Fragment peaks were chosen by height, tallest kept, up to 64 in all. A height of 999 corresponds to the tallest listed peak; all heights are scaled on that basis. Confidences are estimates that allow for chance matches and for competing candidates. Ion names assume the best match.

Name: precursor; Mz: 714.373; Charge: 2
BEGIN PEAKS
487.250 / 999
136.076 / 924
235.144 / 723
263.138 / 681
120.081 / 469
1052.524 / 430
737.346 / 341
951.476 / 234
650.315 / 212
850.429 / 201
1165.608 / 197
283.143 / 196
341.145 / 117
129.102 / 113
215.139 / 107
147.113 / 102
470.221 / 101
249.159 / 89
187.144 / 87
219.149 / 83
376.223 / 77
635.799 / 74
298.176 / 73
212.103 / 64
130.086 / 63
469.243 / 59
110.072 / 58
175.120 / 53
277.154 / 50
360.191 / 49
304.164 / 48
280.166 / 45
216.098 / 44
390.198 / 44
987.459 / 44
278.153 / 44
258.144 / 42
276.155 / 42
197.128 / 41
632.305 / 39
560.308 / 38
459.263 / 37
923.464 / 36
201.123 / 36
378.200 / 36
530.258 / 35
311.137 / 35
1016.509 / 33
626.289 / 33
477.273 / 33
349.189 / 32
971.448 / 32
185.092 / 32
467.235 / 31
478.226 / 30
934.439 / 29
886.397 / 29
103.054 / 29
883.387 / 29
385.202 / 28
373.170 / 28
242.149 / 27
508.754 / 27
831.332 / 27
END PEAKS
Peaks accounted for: y(1)+ (147.113); y(2)+ (276.155); y(3)+ (390.198); y(4)+ (487.250); y(5)+ (650.315); y(6)+ (737.346); y(7)+ (850.429); y(8)+ (951.476); y(9)+ (1052.524); y(10)+ (1165.608); b(2)+ (263.138); b(3)+ (376.223); b(4)+ (477.273); y(1)-H2O+ (129.102); y(1)-NH3+ (130.086); y(2)-H2O+ (258.144); y(3)-NH3+ (373.170); y(4)-H2O+ (469.243); y(4)-NH3+ (470.221); y(5)-H2O+ (632.305); y(8)-H2O++ (467.235); b(4)-H2O+ (459.263); b(5)-H2O+ (560.308); a(2)+ (235.144); int. IT-CO (187.144); int. IT-H2O (197.128); int. LS (201.123); int. PN (212.103); int. IT (215.139); int. YI-CO (249.159); int. YI (277.154); int. PNE (341.145); int. YIT-H2O (360.191); int. YIT (378.200); imm. Y (136.076)
Putative peptide: VYITTLSYPNEK
Reliability: 99%
Chemical formula: C66H102N14O21
Share of listed intensity explained: 79%
Bond coverage: 10 of 11
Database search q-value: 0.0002
Protein: Cation efflux system protein CzcB (PBR_0132, D8DXU7)
Protein positions: 236-247
Protein's organism: Segatella baroniae
Measured neutral mass: 1426.731 Da

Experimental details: This sample is of Segatella baroniae B14 origin. For digestion, trypsin was used. The instrument was Q Exactive HF, and the fragmentation method was HCD.